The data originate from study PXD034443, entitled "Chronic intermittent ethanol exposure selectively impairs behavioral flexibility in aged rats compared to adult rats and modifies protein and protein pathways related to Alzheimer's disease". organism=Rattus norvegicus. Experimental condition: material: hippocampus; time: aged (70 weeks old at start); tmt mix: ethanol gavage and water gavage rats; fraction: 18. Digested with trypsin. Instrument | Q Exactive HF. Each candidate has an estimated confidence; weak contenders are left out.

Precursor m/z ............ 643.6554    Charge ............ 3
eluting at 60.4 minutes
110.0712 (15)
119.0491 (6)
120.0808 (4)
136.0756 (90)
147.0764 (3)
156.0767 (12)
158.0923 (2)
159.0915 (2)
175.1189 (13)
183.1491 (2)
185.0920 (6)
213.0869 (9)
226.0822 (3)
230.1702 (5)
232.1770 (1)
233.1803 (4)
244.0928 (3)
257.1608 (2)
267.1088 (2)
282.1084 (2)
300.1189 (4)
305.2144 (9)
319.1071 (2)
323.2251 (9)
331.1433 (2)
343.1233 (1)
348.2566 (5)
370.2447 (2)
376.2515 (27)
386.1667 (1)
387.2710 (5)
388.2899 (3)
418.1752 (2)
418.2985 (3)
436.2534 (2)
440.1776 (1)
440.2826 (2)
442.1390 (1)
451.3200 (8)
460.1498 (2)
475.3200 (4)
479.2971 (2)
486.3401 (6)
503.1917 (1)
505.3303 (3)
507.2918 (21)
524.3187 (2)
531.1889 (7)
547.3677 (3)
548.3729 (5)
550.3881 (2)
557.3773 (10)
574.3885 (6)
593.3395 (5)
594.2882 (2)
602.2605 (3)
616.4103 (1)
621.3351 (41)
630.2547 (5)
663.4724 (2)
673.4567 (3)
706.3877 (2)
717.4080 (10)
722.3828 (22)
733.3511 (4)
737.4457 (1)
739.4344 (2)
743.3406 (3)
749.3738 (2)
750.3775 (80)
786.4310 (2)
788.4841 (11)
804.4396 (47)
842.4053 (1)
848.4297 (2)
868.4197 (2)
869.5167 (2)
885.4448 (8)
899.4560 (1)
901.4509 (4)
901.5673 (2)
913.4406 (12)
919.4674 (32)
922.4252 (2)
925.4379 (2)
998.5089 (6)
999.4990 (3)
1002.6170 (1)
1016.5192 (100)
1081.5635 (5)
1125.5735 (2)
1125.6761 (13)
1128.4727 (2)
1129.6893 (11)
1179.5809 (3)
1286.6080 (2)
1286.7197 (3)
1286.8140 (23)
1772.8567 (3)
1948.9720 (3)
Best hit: [TMTpro]-AMNEYPDSC[Carbamidomethyl]AVLVR (99%)
PTMs: a TMTpro tag on the N-terminus and carbamidomethylation on C9 | Elemental formula: C76[13C]7H134N20[15N]2O26S2 | Matched intensity: 73% | Source protein: Methylthioribulose-1-phosphate dehydratase (Apip, D3ZUI1) | Taxon: Rattus norvegicus | Order taken from the database: L12-V13
Identified fragments: 136.0756 immonium Y, 158.0923 y1-NH3, 175.1189 y1, 185.0920 internal-PD-CO, 213.0869 internal-PD, 226.0822 internal-NE-H2O, 244.0928 internal-NE, 257.1608 y2-NH3, 282.1084 internal-PDS-H2O, 300.1189 internal-PDS, 305.2144 cleaved tag, 319.1071 internal-SC[Carbamidomethyl]A, 331.1433 internal-C[Carbamidomethyl]AV, 348.2566 a1, 370.2447 y3-NH3, 376.2515 b1, 387.2710 y3, 418.1752 internal-SC[Carbamidomethyl]AV, 460.1498 internal-PDSC[Carbamidomethyl], 479.2971 a2, 486.3401 y4, 507.2918 b2, 531.1889 internal-PDSC[Carbamidomethyl]A, 557.3773 y5, 593.3395 a3, 621.3351 b3, 630.2547 internal-PDSC[Carbamidomethyl]AV, 717.4080 y6, 722.3828 a4, 733.3511 b4-NH3, 750.3775 b4, 786.4310 y7-H2O, 804.4396 y7, 885.4448 a5, 901.4509 y8-H2O, 913.4406 b5, 919.4674 y8, 998.5089 y9-H2O, 999.4990 y9-NH3, 1016.5192 y9, 1179.5809 y10